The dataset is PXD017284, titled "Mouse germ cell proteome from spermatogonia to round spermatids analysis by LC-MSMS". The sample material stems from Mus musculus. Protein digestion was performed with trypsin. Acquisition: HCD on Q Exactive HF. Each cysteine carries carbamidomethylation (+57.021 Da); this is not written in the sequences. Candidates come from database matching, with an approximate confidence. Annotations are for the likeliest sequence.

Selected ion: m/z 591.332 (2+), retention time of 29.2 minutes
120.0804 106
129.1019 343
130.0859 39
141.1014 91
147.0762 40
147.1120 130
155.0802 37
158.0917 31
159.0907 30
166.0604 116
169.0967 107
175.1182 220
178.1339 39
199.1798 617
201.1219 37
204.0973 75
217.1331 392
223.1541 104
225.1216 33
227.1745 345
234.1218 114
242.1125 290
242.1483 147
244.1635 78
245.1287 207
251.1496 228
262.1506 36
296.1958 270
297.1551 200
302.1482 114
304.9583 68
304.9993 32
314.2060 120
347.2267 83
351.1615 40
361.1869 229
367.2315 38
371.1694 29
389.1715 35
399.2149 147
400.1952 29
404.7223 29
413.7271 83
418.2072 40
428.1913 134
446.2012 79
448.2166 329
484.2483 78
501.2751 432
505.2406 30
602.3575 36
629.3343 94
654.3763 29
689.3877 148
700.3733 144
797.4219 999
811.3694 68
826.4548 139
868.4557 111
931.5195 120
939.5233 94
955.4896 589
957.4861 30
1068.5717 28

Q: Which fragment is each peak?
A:
y1 +R	175.1182
y2 +S	262.1506
y5 +PAA	501.2751
y6 +Q	629.3343
y7 +A	700.3733
y8 +P	797.4219
y8++	399.2149
y9 +A	868.4557
y10 +S	955.4896
y11 +L	1068.5717
b2 +LL	227.1745
b3 +S	314.2060
y1-NH3	158.0917
y5-NH3	484.2483
b3-H2O	296.1958
b4-H2O	367.2315
a2	199.1798
int(AP-CO)	141.1014
int(AP)	169.0967
int(LS)	201.1219
int(PAQ)	297.1551

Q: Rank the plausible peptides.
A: LLSAPAQPAASR (0.99)

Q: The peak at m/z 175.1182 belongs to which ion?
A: m/z 175.1182 = y1; the last residue (R), charge 1+.